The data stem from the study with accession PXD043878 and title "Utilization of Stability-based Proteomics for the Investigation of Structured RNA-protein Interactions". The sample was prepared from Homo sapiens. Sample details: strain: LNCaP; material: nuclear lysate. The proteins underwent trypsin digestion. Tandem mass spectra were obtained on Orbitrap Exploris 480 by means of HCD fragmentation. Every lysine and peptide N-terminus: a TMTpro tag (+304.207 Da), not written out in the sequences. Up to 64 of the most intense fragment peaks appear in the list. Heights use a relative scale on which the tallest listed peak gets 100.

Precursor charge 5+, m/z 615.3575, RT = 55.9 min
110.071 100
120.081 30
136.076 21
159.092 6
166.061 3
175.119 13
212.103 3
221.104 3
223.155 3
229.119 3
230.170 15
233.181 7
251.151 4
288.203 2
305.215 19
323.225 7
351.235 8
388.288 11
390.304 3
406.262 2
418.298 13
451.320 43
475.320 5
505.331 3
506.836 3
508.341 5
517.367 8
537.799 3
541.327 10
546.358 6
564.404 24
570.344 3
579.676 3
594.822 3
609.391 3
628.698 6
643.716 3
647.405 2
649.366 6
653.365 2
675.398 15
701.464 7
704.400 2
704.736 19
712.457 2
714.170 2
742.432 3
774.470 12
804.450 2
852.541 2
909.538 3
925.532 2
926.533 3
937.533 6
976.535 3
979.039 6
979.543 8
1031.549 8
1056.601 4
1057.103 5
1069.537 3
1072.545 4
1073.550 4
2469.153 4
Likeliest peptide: TKAGDLRDTGIFLDLM(+15.99)HLK - 99%
Mods: oxidation on M16 | Elemental formula: C119[13C]21H233N29[15N]6O38S | Mass error: -3.6 ppm | Explained intensity: 53% | Backbone bonds with an ion: 9 of 18 | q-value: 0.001 | Protein match: X-ray repair cross-complementing protein 6 (XRCC6, P12956) | Protein's organism: Homo sapiens | Order not shown by the fragments: K2-D5, L6-I11, L13-D14
What each peak is: 110.071 = imm H; 120.081 = imm F; 223.155 = int. HL-CO; 229.119 = int. DL; 251.151 = int. HL; 305.215 = whole tag; 351.235 = y3^2+; 406.262 = b1; 451.320 = y1; 541.327 = b5^2+; 564.404 = y2; 579.676 = b11^3+; 628.698 = b12^3+; 701.464 = y3; 704.736 = b14^3+; 742.432 = b15^3+; 1056.601 = b14^2+; 1057.103 = b14^2+ isotope